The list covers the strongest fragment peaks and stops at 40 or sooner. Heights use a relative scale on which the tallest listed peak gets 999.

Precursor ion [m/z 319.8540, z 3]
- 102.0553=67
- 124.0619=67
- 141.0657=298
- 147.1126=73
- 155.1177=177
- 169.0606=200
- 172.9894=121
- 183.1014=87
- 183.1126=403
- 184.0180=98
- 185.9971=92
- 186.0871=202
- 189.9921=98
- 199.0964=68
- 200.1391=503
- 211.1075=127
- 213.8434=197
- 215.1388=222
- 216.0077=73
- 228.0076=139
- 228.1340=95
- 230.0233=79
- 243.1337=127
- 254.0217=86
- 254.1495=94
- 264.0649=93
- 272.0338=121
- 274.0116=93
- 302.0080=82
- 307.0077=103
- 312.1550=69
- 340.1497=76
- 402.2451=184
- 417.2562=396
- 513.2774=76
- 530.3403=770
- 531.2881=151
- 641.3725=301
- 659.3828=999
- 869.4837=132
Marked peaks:
* 659.3828 = y5
* 530.3403 = y4
* 200.1391 = internal NI-CO
* 417.2562 = y3
* 641.3725 = y5-H2O
* 215.1388 = internal IE-CO
* 186.0871 = b2
* 169.0606 = b2-NH3
* 869.4837 = y7-NH3
* 243.1337 = internal IE
* 228.1340 = internal NI
* 513.2774 = internal EINR
* 147.1126 = y1
* 102.0553 = imm E
Likeliest peptide: ANIEINRK (prob. 99%)
Modifications: none
Elemental formula: C40H72N14O13
Calculated mass: 956.5403 Da
Mass error: -0.2 ppm
Matched intensity: 56%
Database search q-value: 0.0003
Protein's organism: Synechocystis sp.
Residues the ladder does not order: A1-N2, N6-R7

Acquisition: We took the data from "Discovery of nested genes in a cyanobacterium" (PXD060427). Sample origin: Synechocystis sp. PCC 6803. Experimental condition: strain: PCC 6803 wild type; material: cells; genotype: wild type carrying rhamnose-inducible FLAG-tagged protein plasmid; medium: CD medium, high-density cultivation; time: 24 h after rhamnose induction; extract: anti-FLAG co-immunoprecipitation eluate. Proteolysis was carried out with trypsin. Instrument = Q Exactive HF. Where isotope peaks gave a fragment's charge, it was converted to its singly charged m/z.